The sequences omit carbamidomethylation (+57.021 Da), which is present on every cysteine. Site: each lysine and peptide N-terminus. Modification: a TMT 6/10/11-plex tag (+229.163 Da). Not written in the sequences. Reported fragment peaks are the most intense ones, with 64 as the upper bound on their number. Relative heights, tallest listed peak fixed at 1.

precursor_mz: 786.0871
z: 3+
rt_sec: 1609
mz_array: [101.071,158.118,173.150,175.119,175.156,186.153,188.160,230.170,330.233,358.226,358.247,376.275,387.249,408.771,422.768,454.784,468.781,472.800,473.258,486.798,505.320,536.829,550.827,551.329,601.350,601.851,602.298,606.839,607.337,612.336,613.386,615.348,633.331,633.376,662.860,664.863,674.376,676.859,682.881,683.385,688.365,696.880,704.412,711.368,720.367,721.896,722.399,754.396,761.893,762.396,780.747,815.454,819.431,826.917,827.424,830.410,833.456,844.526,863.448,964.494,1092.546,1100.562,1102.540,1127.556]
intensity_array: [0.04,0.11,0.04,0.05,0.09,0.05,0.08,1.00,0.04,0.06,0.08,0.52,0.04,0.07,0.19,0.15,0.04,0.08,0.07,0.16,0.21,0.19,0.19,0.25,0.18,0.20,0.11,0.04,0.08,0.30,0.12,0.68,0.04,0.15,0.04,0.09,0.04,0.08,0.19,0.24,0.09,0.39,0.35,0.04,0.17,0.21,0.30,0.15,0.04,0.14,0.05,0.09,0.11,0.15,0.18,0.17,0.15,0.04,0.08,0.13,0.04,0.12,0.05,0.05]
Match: QKEQQEYMEAQEK (secure, 99%)
Modified residues: only the fixed ones
Calculated mass: 2355.2349 Da
Error: +1.9 ppm
Share of listed intensity explained: 56%
Bonds covered: 12 of 12
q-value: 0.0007
Measured neutral mass: 2355.239 Da
Fragment annotation: Imm-Q at 101.071 | intact tag at 230.170 | a1 at 330.233 | b1 at 358.226 | b2++ at 358.247 | y1 at 376.275 | b3++ at 422.768 | b4++ at 486.798 | y2 at 505.320 | b5++ at 550.827 | b5++ iso1 at 551.329 | b6-NH3++ at 606.839 | b6++ at 615.348 | y3 at 633.376 | b7-NH3++ at 688.365 | b7++ at 696.880 | y4 at 704.412 | b8++ at 762.396 | y5-H2O at 815.454 | b9++ at 826.917 | b9++ iso1 at 827.424 | y5 at 833.456 | b3 at 844.526 | y6 at 964.494 | y7 at 1127.556

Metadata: Sample source (organism): Mus musculus. The sample: strain: C57BL/6 background; material: tibialis anterior muscle; health: mixed: healthy and Duchenne muscular dystrophy models; multiplexed genotypes: wild type, mdx, mdx52 (3 mice each); fraction: IEF fraction 55. The proteins were cleaved with trypsin. The fragmentation method was HCD, and the measurements were made on Q Exactive.